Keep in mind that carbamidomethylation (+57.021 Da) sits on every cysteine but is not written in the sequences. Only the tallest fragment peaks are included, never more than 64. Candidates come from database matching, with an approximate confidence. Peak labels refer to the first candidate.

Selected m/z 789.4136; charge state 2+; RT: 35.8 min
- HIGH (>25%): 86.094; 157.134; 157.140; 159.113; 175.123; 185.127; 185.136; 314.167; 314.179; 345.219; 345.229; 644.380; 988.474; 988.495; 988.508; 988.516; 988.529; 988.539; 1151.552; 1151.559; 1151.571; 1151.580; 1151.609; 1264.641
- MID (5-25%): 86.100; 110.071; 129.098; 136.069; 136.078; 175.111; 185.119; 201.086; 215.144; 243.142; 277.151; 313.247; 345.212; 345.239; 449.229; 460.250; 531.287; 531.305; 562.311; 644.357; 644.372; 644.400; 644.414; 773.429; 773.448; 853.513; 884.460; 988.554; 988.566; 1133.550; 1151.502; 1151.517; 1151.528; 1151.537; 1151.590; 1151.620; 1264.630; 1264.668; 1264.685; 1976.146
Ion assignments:
- y3 +AVR, 345.229
- y4 +D, 460.250
- y5 +A, 531.287
- y6 +L, 644.372
- y7 +E, 773.429
- y9 +SQ, 988.508
- y10 +Y, 1151.571
- y11 +L, 1264.641
- b2 +LA, 185.127
- b3 +E, 314.167
- y8-17, 884.460
- y10-18, 1133.550
- a2, 157.134
- imm. L/I, 86.094
- imm. Y, 136.078
Matches:
#1 LAELYSQELADAVR: very high, 99%
PTMs: none; Formula: C69H112N18O24; Theoretical neutral mass: 1576.8097 Da; Mass error: +1.9 ppm; Intensity explained: 29%; Cleavages seen: 9 of 13; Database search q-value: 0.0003; Organism: Streptomyces globisporus; Neutral mass: 1576.813 Da

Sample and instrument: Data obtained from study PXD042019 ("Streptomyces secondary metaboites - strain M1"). The biological source of the sample is Streptomyces globisporus. Sample details: strain: M1 (rhizosphere isolate); material: mycelium (intracellular proteins); time: 3 days; extract: tryptic/Lys-C peptides of TCA-precipitated protein. Protein cleavage by trypsin. Analysis was carried out on TripleTOF 5600.